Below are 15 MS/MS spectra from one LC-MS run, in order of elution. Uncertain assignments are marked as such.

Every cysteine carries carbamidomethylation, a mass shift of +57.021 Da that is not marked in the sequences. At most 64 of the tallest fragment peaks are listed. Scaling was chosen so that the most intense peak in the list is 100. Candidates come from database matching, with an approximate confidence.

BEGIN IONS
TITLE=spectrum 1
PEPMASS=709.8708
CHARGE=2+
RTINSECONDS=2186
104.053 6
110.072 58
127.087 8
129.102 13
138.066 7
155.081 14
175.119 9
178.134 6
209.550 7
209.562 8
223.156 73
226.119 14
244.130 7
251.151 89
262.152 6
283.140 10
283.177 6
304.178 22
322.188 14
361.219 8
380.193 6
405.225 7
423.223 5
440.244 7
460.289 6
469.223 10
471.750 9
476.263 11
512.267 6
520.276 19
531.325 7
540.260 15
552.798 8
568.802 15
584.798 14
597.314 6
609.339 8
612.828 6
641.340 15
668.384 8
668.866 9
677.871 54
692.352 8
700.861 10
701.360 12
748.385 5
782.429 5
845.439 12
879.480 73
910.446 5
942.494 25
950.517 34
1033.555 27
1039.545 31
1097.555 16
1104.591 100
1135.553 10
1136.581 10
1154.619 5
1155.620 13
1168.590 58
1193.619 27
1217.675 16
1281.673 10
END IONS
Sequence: HLAM[Oxidation]APNHAVVSR, high
Cleavages seen: 12 of 12
Ions assigned:
ion	m/z
immonium M	104.053
immonium H	110.072
y1	175.119
a2	223.156
b2	251.151
y2	262.152
APN internal	283.140
b3-18	304.178
b3	322.188
y3	361.219
b4-64	405.225
y8^2+	440.244
y4	460.289
b4	469.223
b5-64	476.263
a5	512.267
y5	531.325
b5	540.260
y11-64^2+	552.798
y11^2+	584.798
y12-64^2+	609.339
y12^2+	641.340
y6	668.384
precursor-64^2+	677.871
precursor-18^2+	700.861
precursor-17^2+	701.360
y7	782.429
y8	879.480
y9	950.517
y10-64	1033.555
y10	1097.555
y11-64	1104.591
y11	1168.590
y12-64	1217.675
y12	1281.673

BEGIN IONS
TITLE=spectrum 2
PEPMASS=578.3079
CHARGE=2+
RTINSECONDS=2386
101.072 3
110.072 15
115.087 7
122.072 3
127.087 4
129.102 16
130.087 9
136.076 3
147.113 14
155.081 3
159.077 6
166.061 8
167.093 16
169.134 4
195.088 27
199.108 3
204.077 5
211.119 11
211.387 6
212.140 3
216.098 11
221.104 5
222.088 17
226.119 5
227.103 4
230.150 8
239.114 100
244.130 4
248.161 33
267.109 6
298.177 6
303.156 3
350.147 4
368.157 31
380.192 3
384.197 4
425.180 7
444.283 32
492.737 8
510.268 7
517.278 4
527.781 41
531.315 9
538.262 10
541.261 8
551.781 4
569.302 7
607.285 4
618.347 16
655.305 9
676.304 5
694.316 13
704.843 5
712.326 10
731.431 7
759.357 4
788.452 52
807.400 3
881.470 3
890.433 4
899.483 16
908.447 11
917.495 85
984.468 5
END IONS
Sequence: THQ[Deamidated]GLSSPVTK, high
Cleavages seen: 9 of 10
Ions assigned:
ion	m/z
immonium H	110.072
y1-18	129.102
y1-17	130.087
y1	147.113
a2	211.119
b2-18	221.104
y2-18	230.150
b2	239.114
y2	248.161
HQ[Deamidated] internal	267.109
PVT internal	298.177
b3-18	350.147
b3	368.157
b4	425.180
y4	444.283
a5	510.268
y10^2+	527.781
y5	531.315
b5	538.262
precursor-18^2+	569.302
b6-18	607.285
y6	618.347
b7-18	694.316
b7	712.326
y7	731.431
y8	788.452
b9-18	890.433
y9-18	899.483
b9	908.447
y9	917.495

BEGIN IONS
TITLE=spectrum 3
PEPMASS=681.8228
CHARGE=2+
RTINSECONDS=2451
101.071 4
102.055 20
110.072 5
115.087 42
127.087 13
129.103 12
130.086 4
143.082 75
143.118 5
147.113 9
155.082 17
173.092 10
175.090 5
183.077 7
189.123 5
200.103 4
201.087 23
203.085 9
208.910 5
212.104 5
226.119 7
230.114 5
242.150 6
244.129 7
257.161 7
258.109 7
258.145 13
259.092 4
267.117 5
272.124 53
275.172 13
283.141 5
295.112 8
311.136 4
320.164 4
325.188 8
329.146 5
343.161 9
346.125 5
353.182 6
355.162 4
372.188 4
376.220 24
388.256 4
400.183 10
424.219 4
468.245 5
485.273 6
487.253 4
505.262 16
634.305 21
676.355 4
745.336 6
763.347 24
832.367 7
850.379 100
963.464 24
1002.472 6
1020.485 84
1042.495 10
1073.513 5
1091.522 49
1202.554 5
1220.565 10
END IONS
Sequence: AAEAGLSEEETQK, high
Cleavages seen: 11 of 12
Ions assigned:
ion	m/z
immonium Q	101.071
immonium E	102.055
a2	115.087
y1-18	129.103
y1-17	130.086
b2	143.082
y1	147.113
AE-28 internal	173.092
AE-18 internal	183.077
AE internal	201.087
TQ-18 internal	212.104
TQ internal	230.114
AGL internal	242.150
a3	244.129
y2-18	257.161
EAG internal	258.109
y2-17	258.145
EE internal	259.092
b3	272.124
y2	275.172
AEAG internal	329.146
b4	343.161
SEE internal	346.125
a5	372.188
y3	376.220
b5	400.183
y4-18	487.253
y4	505.262
y5	634.305
y6-18	745.336
y6	763.347
y7-18	832.367
y7	850.379
y8	963.464
y9-18	1002.472
y9	1020.485
y10-18	1073.513
y10	1091.522
y11-18	1202.554
y11	1220.565

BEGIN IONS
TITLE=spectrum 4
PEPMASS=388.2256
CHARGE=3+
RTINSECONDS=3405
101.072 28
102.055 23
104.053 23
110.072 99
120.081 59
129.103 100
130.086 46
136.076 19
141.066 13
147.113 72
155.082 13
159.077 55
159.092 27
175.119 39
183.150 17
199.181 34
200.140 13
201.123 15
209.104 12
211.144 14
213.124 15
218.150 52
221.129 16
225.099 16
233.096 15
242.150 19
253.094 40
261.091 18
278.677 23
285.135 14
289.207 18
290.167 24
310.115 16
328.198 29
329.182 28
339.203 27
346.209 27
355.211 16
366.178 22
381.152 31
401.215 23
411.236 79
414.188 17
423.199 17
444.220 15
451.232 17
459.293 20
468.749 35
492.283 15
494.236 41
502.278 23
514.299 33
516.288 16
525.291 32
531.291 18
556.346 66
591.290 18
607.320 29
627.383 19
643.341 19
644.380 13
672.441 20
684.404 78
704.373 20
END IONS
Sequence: LLDHGAPIQAK, high
Cleavages seen: 10 of 10
Ions assigned:
ion	m/z
immonium Q	101.072
immonium H	110.072
y1-18	129.103
y1-17	130.086
y1	147.113
PI-28 internal	183.150
a2	199.181
y2-18	200.140
y2-17	201.123
PI internal	211.144
y2	218.150
DH-28 internal	225.099
IQ internal	242.150
DH internal	253.094
y5^2+	278.677
DHG internal	310.115
y3-18	328.198
y3-17	329.182
PIQ internal	339.203
y3	346.209
LDH internal	366.178
DHGA internal	381.152
y8^2+	411.236
LDHG internal	423.199
y4	459.293
y9^2+	468.749
y10-18^2+	516.288
y10^2+	525.291
y5	556.346
b6	607.320
y6	627.383
y7	684.404
b7	704.373

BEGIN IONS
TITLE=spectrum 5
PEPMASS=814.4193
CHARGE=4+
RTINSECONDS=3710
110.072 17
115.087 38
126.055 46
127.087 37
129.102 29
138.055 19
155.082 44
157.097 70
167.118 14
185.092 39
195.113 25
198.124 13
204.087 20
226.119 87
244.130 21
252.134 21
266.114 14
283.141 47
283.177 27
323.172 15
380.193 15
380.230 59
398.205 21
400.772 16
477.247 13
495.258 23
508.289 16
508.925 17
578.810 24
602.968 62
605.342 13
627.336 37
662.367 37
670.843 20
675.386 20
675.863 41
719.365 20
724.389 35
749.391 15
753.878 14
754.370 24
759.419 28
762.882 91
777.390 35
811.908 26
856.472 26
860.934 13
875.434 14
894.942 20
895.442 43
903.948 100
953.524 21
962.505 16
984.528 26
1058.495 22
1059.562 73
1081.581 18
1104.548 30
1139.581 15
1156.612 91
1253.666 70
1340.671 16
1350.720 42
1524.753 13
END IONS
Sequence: SPPGKPQGPPPQGGNQPQGPPPPPGKPQGPPPQG selected as M+1, fairly high
Cleavages seen: 13 of 33
Ions assigned:
ion	m/z
PG-28 internal	127.087
PG internal	155.082
a2	157.097
PP-28 internal	167.118
b2	185.092
PP internal	195.113
PQ-28 internal	198.124
PQ internal	226.119
PPG internal	252.134
y3-18	283.141
PGK internal	283.177
PPQ internal	323.172
y4-18	380.193
PPGK internal	380.230
y4	398.205
PQGPP internal	477.247
y5	495.258
PGKPQ internal	508.289
y12^2+	578.810
PPGKPQ internal	605.342
y13^2+	627.336
y14^2+	675.863
y15^2+	724.389
b8	749.391
b16-18^2+	753.878
b16-17^2+	754.370
b16^2+	762.882
y8	777.390
b18^2+	875.434
b19-18^2+	894.942
b19-17^2+	895.442
b19^2+	903.948
y10	962.505
y11	1059.562
y12-17	1139.581
y12	1156.612
y13	1253.666
y14	1350.720
b16	1524.753

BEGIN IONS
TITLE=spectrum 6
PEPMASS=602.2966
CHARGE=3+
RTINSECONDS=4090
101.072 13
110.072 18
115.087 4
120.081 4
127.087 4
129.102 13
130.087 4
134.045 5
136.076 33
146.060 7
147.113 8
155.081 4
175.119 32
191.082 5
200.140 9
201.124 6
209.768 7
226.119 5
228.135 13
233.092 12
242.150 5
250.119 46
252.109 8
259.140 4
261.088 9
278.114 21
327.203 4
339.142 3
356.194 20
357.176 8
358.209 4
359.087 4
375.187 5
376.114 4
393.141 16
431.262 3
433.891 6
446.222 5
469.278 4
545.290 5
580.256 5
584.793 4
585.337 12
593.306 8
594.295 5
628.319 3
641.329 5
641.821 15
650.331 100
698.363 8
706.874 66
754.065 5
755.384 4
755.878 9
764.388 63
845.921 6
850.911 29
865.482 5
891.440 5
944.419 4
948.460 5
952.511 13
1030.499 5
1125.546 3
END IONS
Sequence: NYDLPTNRENYIHR, fairly high
Cleavages seen: 5 of 13
Ions assigned:
ion	m/z
immonium H	110.072
immonium Y	136.076
y1	175.119
a2	250.119
b2-17	261.088
b2	278.114
b3-17	376.114
b3	393.141
y10-18^2+	641.329
y10-17^2+	641.821
y10^2+	650.331
y11-17^2+	698.363
y11^2+	706.874
y12-18^2+	755.384
y12-17^2+	755.878
y12^2+	764.388
y13^2+	845.921

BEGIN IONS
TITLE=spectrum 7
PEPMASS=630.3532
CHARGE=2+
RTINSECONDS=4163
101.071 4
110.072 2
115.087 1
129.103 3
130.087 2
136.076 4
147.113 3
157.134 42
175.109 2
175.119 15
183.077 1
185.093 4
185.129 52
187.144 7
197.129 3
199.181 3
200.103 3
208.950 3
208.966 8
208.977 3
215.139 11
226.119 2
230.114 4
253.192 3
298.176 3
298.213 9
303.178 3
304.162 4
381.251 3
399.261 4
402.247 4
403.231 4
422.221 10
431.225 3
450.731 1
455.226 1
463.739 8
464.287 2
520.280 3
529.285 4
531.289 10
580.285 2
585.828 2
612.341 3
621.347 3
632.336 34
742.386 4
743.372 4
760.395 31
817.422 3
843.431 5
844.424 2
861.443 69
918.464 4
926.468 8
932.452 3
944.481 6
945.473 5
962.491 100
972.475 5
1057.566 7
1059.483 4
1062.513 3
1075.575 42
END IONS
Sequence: ALLTTQTQVQ[Deamidated]R, medium or ALLTTQTQ[Deamidated]VQR, very low
Ions assigned, assuming the first:
ion	m/z
immonium Q	101.071
a2	157.134
y1	175.119
b2	185.129
LT-28 internal	187.144
LT-18 internal	197.129
LT internal	215.139
TQ internal	230.114
b3	298.213
y2	304.162
b4-18	381.251
b4	399.261
y3	403.231
y7-18^2+	422.221
y7^2+	431.225
y9-18^2+	529.285
y4	531.289
y10-18^2+	585.828
precursor-18^2+	621.347
y5	632.336
y6-18	742.386
y6-17	743.372
y6	760.395
y7-18	843.431
y7-17	844.424
y7	861.443
y8-18	944.481
y8-17	945.473
y8	962.491
y9-18	1057.566
y9	1075.575

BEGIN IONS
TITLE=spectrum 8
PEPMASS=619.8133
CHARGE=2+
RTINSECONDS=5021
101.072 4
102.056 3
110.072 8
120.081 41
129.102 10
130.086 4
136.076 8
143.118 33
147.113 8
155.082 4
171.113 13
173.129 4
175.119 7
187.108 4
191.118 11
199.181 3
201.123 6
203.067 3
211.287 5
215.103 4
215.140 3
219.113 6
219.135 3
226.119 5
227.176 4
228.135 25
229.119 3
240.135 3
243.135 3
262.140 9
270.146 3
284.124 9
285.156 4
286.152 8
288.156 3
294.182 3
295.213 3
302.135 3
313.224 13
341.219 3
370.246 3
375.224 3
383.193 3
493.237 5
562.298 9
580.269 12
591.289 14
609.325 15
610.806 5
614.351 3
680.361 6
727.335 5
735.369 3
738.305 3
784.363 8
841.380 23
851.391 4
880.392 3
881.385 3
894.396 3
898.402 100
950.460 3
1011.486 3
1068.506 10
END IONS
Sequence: GLGIGGGFSSSSGR, high
Cleavages seen: 9 of 13
Ions assigned:
ion	m/z
immonium F	120.081
a2	143.118
b2	171.113
y1	175.119
b3	228.135
GIGG internal	285.156
a4	313.224
b4	341.219
y5	493.237
y6	580.269
precursor-18^2+	610.806
y7	727.335
y8	784.363
y9	841.380
y10-18	880.392
y10	898.402
y11	1011.486
y12	1068.506

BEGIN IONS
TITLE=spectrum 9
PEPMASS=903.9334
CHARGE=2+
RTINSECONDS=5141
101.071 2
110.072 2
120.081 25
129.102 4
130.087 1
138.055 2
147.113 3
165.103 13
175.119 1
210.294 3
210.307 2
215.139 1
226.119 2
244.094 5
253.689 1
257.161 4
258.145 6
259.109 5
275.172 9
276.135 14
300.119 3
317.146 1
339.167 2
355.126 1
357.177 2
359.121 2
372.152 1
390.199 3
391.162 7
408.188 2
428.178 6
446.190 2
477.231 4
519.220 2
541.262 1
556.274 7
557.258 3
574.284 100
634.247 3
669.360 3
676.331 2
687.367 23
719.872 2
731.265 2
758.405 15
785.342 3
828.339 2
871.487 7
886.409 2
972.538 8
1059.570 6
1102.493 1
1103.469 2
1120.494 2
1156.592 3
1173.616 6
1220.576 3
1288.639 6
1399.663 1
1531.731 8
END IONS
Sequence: FQDQDNSTLALPSDQK, high
Cleavages seen: 14 of 15
Ions assigned:
ion	m/z
immonium Q	101.071
immonium F	120.081
y1-18	129.102
y1-17	130.087
y1	147.113
TL internal	215.139
QD internal	244.094
y2-18	257.161
y2-17	258.145
b2-17	259.109
y2	275.172
b2	276.135
PSD internal	300.119
DQD internal	359.121
QDQ internal	372.152
y3	390.199
b3	391.162
PSDQ internal	428.178
y4	477.231
b4	519.220
y5-18	556.274
y5-17	557.258
y5	574.284
b5	634.247
y6-18	669.360
y6	687.367
b6-17	731.265
y7	758.405
y8	871.487
y9	972.538
y10	1059.570
b10-17	1103.469
b10	1120.494
y11-17	1156.592
y11	1173.616
y12	1288.639
y14	1531.731

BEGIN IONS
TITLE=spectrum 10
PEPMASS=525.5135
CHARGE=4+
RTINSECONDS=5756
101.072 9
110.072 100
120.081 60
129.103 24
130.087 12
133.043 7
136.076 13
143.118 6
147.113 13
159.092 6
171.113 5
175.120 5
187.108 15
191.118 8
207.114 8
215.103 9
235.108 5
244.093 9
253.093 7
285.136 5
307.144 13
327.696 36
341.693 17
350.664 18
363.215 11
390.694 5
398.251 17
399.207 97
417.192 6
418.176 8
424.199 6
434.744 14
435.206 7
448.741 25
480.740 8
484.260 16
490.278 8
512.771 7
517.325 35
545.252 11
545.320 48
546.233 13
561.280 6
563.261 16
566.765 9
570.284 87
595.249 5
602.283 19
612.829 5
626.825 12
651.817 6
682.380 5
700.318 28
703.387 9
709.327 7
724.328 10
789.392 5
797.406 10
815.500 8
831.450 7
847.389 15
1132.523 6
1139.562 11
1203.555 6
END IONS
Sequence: RLQFHDVAGDIFHQQCK, high
Cleavages seen: 14 of 16
Ions assigned:
ion	m/z
immonium Q	101.072
immonium H	110.072
immonium F	120.081
y1-18	129.103
y1-17	130.087
immonium C(cam)	133.043
VA-28 internal	143.118
y1	147.113
VA internal	171.113
DV-28 internal	187.108
b3-17^2+	191.118
DV internal	215.103
AGD internal	244.093
HD internal	253.093
FH internal	285.136
y2	307.144
b5^2+	341.693
y5^2+	350.664
b6-17^2+	390.694
b3	398.251
b6^2+	399.207
y3-18	417.192
y3-17	418.176
y6^2+	424.199
y3	435.206
b7^2+	448.741
y7^2+	480.740
b8^2+	484.260
b9^2+	512.771
a4	517.325
y4-18	545.252
b4	545.320
y4-17	546.233
b10-18^2+	561.280
y4	563.261
y9^2+	566.765
b10^2+	570.284
y10^2+	602.283
b11^2+	626.825
y11^2+	651.817
b5	682.380
y5	700.318
y12^2+	709.327
b6	797.406
y6	847.389
y9	1132.523
b10	1139.562
y10	1203.555

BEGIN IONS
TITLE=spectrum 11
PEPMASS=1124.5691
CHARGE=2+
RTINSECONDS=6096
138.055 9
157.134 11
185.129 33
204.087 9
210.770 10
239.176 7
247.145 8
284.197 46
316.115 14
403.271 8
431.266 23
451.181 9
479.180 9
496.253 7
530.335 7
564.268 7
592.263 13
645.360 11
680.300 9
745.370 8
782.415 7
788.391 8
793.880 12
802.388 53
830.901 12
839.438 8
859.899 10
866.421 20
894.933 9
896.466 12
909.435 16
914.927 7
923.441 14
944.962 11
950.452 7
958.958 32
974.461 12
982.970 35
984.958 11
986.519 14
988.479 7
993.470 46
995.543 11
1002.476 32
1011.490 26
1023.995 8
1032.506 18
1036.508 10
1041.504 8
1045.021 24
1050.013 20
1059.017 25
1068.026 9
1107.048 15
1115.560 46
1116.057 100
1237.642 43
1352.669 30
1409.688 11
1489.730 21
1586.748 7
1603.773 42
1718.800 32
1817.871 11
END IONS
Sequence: ALVFVDNHDNQRGHGAGGASIL, high
Cleavages seen: 19 of 21
Ions assigned:
ion	m/z
a2	157.134
b2	185.129
VF internal	247.145
b3	284.197
a4	403.271
b4	431.266
b5	530.335
b6	645.360
y15^2+	745.370
y9	782.415
b14-17^2+	793.880
b14^2+	802.388
b15^2+	830.901
y10	839.438
y17^2+	859.899
b16^2+	866.421
b17^2+	894.933
b8	896.466
y18^2+	909.435
b18-17^2+	914.927
b18^2+	923.441
b19-17^2+	950.452
b19^2+	958.958
y19-17^2+	974.461
y19^2+	982.970
y11	995.543
b20^2+	1002.476
b9	1011.490
y20-17^2+	1023.995
y20^2+	1032.506
b21-18^2+	1050.013
b21^2+	1059.017
precursor-18^2+	1115.560
precursor-17^2+	1116.057
y13	1237.642
y14	1352.669
b12	1409.688
y15	1489.730
b14-17	1586.748
b14	1603.773
y17	1718.800
y18	1817.871

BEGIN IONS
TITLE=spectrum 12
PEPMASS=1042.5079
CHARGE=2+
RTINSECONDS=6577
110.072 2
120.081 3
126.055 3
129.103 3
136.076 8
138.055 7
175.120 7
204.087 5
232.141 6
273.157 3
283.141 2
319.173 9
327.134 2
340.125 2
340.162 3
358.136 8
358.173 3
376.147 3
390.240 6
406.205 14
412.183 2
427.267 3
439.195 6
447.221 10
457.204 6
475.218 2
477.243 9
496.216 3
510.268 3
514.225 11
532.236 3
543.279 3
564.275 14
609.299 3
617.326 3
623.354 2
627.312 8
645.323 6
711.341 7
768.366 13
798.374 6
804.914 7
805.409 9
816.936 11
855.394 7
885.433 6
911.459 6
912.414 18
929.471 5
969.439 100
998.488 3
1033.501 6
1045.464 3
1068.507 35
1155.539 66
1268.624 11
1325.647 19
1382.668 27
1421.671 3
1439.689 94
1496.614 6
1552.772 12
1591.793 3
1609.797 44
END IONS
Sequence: SSSGGVGLGGGLSVGGSGFSASSGR, high
Cleavages seen: 20 of 24
Ions assigned:
ion	m/z
immonium F	120.081
y1	175.120
y2	232.141
y3	319.173
b5-18	358.136
b5	376.147
y4	406.205
a6	447.221
b6-18	457.204
b6	475.218
y5	477.243
b7-18	514.225
b7	532.236
y6	564.275
a8	617.326
b8-18	627.312
b8	645.323
y7	711.341
y8	768.366
b11-18	798.374
y19^2+	805.409
y9	855.394
b12-18	911.459
y10	912.414
b12	929.471
y11	969.439
b13-18	998.488
precursor-18^2+	1033.501
y12	1068.507
y13	1155.539
y14	1268.624
y15	1325.647
y16	1382.668
y17-18	1421.671
y17	1439.689
y18	1552.772
y19-18	1591.793
y19	1609.797

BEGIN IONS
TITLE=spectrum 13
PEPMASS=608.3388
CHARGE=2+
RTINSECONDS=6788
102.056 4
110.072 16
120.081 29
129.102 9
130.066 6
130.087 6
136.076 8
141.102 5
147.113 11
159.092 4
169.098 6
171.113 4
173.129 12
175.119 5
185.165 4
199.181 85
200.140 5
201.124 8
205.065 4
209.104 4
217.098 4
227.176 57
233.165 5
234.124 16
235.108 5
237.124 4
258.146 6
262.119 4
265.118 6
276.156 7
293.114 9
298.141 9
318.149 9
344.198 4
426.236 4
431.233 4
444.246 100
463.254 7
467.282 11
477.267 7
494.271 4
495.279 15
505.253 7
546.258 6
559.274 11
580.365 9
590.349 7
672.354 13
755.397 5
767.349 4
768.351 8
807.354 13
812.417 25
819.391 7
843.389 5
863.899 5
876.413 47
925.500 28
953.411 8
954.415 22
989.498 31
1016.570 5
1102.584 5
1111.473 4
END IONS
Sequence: ILLGM[Oxidation]LDPAEK, high
Cleavages seen: 9 of 10
Ions assigned:
ion	m/z
immonium E	102.056
y1-18	129.102
y1-17	130.087
PA-28 internal	141.102
y1	147.113
PA internal	169.098
LG internal	171.113
a2	199.181
GM[Oxidation] internal	205.065
b2	227.176
y2-18	258.146
y2	276.156
PAE internal	298.141
LGM[Oxidation] internal	318.149
y4-18	426.236
LLGM[Oxidation] internal	431.233
y4	444.246
y5	559.274
y6	672.354
y7-64	755.397
y8-64	812.417
y7	819.391
y8	876.413
y9-64	925.500
y9	989.498
y10	1102.584

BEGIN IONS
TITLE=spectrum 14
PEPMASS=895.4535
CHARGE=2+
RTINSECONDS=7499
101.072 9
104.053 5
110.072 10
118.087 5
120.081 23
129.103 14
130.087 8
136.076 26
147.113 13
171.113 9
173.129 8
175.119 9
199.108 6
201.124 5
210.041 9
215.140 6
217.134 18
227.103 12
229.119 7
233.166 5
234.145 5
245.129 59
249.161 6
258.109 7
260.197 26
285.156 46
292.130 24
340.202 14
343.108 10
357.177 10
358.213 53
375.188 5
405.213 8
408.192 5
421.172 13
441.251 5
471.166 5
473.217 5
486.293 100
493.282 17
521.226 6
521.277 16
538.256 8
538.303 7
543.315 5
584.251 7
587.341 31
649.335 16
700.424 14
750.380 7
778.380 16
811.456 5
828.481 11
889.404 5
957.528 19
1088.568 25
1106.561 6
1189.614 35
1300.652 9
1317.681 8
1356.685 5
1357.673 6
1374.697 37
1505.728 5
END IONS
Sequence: IGNMGQTMEQLTPELK, fairly high
Cleavages seen: 13 of 15
Ions assigned:
ion	m/z
immonium Q	101.072
immonium M	104.053
y1-18	129.103
y1-17	130.087
y1	147.113
b2	171.113
TP internal	199.108
LT internal	215.140
PE internal	227.103
EQ internal	258.109
y2	260.197
b3	285.156
b5	473.217
y4	486.293
b6-17	584.251
y5	587.341
y6	700.424
y7-17	811.456
y7	828.481
y8	957.528
y9	1088.568
y10	1189.614
y11-17	1300.652
y11	1317.681
y12-18	1356.685
y12-17	1357.673
y12	1374.697
y13	1505.728

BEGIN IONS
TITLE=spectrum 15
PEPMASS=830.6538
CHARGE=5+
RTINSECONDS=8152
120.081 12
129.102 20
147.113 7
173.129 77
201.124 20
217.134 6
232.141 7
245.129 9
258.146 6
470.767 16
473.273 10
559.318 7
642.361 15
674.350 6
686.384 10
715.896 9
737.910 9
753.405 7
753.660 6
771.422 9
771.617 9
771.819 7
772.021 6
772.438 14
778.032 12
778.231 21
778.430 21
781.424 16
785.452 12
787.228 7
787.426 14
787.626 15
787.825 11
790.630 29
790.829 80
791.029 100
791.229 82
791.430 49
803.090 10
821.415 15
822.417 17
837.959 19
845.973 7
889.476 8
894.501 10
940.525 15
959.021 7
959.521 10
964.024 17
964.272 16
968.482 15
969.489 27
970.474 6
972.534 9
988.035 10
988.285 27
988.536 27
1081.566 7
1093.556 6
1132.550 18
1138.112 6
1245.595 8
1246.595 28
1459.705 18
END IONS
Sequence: SIPPEVKFNKPFVFLMIEQNTKSPLFM[Oxidation]GKVVNPTQK, fairly high
Cleavages seen: 10 of 35
Ions assigned:
ion	m/z
immonium F	120.081
y1-18	129.102
y1	147.113
a2	173.129
b2	201.124
y2-17	258.146
y4	473.273
y6	686.384
y13^2+	737.910
y14^2+	781.424
y7	785.452
y34^5+	790.630
y34^5+ iso1	790.829
y34^5+ iso2	791.029
y34^5+ iso3	791.229
y23^3+	889.476
y19^2+	1081.566
y20^2+	1138.112

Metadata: Species of origin: Homo sapiens. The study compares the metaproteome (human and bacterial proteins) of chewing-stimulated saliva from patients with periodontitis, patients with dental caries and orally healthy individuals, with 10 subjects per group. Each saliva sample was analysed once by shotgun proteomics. Conditions of this sample: material: stimulated saliva; extract: LysC and trypsin digest; method: nano-LC C18 reversed phase, Q Exactive HF, top12 DDA HCD. Fragmentation = HCD.